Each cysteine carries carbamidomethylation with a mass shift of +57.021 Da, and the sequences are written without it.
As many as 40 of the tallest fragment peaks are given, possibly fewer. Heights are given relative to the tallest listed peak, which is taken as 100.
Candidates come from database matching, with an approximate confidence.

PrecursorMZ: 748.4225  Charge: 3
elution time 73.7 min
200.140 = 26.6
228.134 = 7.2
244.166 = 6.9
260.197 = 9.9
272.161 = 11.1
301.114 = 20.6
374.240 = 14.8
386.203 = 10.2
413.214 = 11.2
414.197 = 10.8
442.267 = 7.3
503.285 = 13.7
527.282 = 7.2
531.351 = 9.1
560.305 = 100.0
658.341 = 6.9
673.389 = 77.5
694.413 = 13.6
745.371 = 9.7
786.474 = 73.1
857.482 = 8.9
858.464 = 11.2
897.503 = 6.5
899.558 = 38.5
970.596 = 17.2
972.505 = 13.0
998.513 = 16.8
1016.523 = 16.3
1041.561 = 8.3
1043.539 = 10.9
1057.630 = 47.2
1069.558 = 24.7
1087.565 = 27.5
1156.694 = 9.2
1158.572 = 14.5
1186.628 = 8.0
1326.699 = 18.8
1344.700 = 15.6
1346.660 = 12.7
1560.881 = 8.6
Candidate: AKELSESLGTAVSAILLGENIK (0.99)
Mods: none | Matched intensity: 81% | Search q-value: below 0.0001 | Source protein: Electron transfer flavoprotein subunit alpha (etfA, A0A0B7GWC8) | Neutral mass: 2242.246 Da
Peak assignments: 260.197 [y2+]; 374.240 [y3+]; 503.285 [y4+]; 560.305 [y5+]; 673.389 [y6+]; 786.474 [y7+]; 899.558 [y8+]; 970.596 [y9+]; 1057.630 [y10+]; 1156.694 [y11+]; 200.140 [b2+]; 442.267 [b4+]; 658.341 [b6+]; 745.371 [b7+]; 858.464 [b8+]; 1016.523 [b10+]; 1087.565 [b11+]; 1186.628 [b12+]; 1344.700 [b14+]; 998.513 [b10-H2O+]; 1069.558 [b11-H2O+]; 1326.699 [b14-H2O+]; 272.161 [internal-LGT]; 301.114 [internal-GEN]; 414.197 [internal-LGEN]
Further peaks fit a co-eluting peptide: NINAICIVSTDADYYSLALK [z=3] - 228.134 [b2+]; 413.214 [b4+]; 531.351 [y5+]; 694.413 [y6+]; 857.482 [y7+]; 972.505 [y8+]; 1043.539 [y9+]; 1158.572 [y10+]

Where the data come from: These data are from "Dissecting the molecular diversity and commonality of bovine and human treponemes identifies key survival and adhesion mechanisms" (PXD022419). Sample details: organism: Treponema phagedenis; material: cell pellet. Digested with trypsin. Which instrument? Q Exactive.